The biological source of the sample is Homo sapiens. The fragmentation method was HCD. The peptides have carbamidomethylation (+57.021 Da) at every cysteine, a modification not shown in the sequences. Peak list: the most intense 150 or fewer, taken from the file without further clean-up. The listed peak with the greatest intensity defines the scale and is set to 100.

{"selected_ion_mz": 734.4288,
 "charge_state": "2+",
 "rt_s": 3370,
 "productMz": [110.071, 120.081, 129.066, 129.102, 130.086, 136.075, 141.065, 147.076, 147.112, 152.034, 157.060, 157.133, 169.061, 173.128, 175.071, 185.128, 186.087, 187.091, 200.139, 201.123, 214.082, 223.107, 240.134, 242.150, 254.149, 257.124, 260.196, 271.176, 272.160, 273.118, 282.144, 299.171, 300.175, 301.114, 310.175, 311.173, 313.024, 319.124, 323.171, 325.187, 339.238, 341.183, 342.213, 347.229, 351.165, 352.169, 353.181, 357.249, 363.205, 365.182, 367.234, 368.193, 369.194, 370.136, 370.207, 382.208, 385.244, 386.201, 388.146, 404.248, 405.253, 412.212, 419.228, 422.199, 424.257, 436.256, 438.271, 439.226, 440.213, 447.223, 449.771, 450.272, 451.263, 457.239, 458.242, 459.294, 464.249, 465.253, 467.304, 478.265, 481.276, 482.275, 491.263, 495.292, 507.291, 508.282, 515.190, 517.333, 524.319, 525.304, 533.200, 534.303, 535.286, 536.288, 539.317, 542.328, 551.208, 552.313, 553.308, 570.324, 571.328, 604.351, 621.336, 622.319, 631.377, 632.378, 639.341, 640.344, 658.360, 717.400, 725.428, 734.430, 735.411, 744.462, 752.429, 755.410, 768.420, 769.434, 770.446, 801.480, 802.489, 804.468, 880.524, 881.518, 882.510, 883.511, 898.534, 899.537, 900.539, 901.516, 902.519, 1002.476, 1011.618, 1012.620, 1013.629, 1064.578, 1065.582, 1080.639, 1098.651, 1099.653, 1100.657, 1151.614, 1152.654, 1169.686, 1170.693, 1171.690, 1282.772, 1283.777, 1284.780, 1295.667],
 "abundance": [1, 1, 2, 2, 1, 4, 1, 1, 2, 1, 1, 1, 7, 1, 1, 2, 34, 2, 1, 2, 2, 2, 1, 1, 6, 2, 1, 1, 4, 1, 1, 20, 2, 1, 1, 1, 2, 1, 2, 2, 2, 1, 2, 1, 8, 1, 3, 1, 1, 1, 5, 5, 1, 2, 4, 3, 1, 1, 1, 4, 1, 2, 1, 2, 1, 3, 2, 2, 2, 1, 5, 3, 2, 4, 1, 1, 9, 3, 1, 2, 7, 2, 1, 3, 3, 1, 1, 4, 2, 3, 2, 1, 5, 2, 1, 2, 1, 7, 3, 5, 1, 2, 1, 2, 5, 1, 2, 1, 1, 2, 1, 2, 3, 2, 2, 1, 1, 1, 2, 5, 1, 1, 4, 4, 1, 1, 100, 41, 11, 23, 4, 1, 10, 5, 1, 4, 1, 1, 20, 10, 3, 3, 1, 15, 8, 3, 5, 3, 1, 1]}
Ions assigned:
m/z 147.112: y1
m/z 260.196: y2
m/z 347.229: y3
m/z 404.248: y4
m/z 517.333: y5
m/z 631.377: y6
m/z 744.462: y7
m/z 801.480: y8
m/z 898.534: y9
m/z 449.771: y9++
m/z 1011.618: y10
m/z 1098.651: y11
m/z 1169.686: y12
m/z 1282.772: y13
m/z 186.087: b2
m/z 299.171: b3
m/z 370.207: b4
m/z 457.239: b5
m/z 570.324: b6
m/z 129.102: y1-H2O
m/z 130.086: y1-NH3
m/z 880.524: y9-H2O
m/z 1080.639: y11-H2O
m/z 1152.654: y12-NH3
m/z 169.061: b2-NH3
m/z 282.144: b3-NH3
m/z 353.181: b4-NH3
m/z 439.226: b5-H2O
m/z 440.213: b5-NH3
m/z 552.313: b6-H2O
m/z 271.176: a3
m/z 342.213: a4
m/z 542.328: a6
m/z 725.428: p-H2O++
m/z 734.430: p++
m/z 157.133: internal-LA-CO
m/z 173.128: internal-SL-CO
m/z 185.128: internal-LA
m/z 201.123: internal-SL
m/z 242.150: internal-QL
m/z 254.149: internal-LAS-H2O
m/z 272.160: internal-LAS
m/z 382.208: internal-PGLN
m/z 385.244: internal-LASL
m/z 495.292: internal-PGLNL
m/z 187.091: b2 iso1
m/z 300.175: b3 iso1
m/z 405.253: y4 iso1
m/z 450.272: y9++ iso1
m/z 458.242: b5 iso1
m/z 571.328: b6 iso1
m/z 632.378: y6 iso1
m/z 802.489: y8 iso1
m/z 899.537: y9 iso1
m/z 900.539: y9 iso2
m/z 1012.620: y10 iso1
m/z 1013.629: y10 iso2
m/z 1099.653: y11 iso1
m/z 1100.657: y11 iso2
m/z 1170.693: y12 iso1
m/z 1171.690: y12 iso2
m/z 1283.777: y13 iso1
m/z 1284.780: y13 iso2
Candidates, best first:
1. GQLASLPGLNLGSLK, 99%
Modifications: none; Explained intensity: 68%; Bond coverage: 13 of 14; Source protein: Complexin-3 (CPLX3, Q8WVH0); Residues: 124-138; Taxon: Homo sapiens